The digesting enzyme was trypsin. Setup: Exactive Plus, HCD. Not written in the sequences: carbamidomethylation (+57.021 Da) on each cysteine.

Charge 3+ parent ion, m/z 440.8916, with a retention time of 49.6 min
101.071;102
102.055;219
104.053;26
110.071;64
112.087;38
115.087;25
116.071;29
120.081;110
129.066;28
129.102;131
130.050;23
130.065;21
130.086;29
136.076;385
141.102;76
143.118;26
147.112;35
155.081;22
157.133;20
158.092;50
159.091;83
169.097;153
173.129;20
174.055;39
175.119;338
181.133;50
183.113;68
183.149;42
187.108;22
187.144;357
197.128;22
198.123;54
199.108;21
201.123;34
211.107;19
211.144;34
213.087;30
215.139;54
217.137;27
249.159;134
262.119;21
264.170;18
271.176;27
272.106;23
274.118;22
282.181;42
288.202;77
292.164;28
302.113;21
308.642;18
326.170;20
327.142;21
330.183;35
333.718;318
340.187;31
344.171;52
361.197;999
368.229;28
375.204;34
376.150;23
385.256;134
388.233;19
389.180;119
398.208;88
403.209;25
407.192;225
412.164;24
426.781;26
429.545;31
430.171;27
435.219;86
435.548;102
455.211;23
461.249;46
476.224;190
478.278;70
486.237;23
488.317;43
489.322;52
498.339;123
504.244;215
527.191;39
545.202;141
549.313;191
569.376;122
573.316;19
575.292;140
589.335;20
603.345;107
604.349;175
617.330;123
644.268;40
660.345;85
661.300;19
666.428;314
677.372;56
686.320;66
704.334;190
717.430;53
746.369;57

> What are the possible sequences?
1. KYDPLEVDWR	99%

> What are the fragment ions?
175.12 (y1 +R) | 361.20 (y2 +W) | 476.22 (y3 +D) | 575.29 (y4 +V) | 704.33 (y5 +E) | 292.16 (b2 +KY) | 407.19 (b3 +D) | 504.24 (b4 +P) | 617.33 (b5 +L) | 746.37 (b6 +E) | 158.09 (y1-17) | 344.17 (y2-17) | 686.32 (y5-18) | 389.18 (b3-18) | 486.24 (b4-18) | 264.17 (a2) | 589.34 (a5) | 435.22 (prec-17^3) | 326.17 (int(DPL)) | 340.19 (int(PLE)) | 376.15 (int(YDP)) | 455.21 (int(DPLE)) | 102.06 (imm E) | 112.09 (imm R-17) | 136.08 (imm Y) | 159.09 (imm W)

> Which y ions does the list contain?
y1, y2, y3, y4 and y5.

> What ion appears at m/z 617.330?
m/z 617.330 represents b5, namely the first 5 residues (KYDPL), charge 1+.

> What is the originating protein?
Polyamine aminopropyltransferase (speE, Q2RHH3), residues 237 to 246 (not unique: other genes encoding it, 1).

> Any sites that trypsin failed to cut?
1 (after K1).